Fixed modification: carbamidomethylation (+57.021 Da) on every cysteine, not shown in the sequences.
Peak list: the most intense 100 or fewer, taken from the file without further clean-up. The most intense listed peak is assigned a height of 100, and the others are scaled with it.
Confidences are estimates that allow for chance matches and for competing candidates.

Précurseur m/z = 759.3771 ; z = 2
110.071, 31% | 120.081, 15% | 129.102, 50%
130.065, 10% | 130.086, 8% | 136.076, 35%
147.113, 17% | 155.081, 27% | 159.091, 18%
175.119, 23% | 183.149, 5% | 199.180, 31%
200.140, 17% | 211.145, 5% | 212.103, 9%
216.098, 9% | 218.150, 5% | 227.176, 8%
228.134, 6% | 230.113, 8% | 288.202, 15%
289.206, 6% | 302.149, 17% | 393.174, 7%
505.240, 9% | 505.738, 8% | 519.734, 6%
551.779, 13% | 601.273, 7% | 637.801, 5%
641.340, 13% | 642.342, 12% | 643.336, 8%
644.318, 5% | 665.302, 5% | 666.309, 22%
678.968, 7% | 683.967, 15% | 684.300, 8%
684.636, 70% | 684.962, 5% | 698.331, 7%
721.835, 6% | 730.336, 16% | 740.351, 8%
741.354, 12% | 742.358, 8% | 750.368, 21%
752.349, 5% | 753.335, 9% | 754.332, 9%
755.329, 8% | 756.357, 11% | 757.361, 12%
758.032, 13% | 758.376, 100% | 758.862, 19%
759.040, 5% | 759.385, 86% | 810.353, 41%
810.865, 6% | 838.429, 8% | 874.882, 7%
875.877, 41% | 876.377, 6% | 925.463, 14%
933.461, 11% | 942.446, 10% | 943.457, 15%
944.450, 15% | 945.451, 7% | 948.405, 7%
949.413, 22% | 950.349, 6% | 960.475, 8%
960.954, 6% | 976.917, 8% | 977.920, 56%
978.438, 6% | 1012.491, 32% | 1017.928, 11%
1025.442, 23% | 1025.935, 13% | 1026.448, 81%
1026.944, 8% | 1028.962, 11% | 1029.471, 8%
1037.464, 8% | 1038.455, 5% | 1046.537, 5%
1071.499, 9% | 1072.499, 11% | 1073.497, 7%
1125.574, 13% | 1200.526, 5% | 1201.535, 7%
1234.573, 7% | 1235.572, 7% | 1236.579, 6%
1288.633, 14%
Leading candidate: QTYLSSGTEFSAVK
Estimated confidence: 98%
Chemical formula: C67H104N16O24
Theoretical neutral mass: 1516.7409 Da
Precursor error: -0.9 ppm
Matched intensity: 17%
Cleavages seen: 7 of 13
Protein: Contactin-associated protein-like 4 (Cntnap4, Q99P47)
Location: 1128-1141
Measured neutral mass: 1516.740 Da
Interpreted peaks: 120.081 (imm. F) | 129.102 (y1-H2O) | 130.086 (y1-NH3) | 136.076 (imm. Y) | 147.113 (y1) | 212.103 (b2-H2O) | 230.113 (b2) | 393.174 (b3) | 750.368 (p-H2O++) | 838.429 (y8) | 925.463 (y9) | 1012.491 (y10) | 1125.574 (y11) | 1201.535 (b11) | 1288.633 (y12)

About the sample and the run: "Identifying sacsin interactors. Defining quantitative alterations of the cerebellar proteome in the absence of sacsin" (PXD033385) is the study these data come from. Organisms in this study: Homo sapiens and Mus musculus. The digesting enzyme was trypsin. Fragmentation mode: HCD.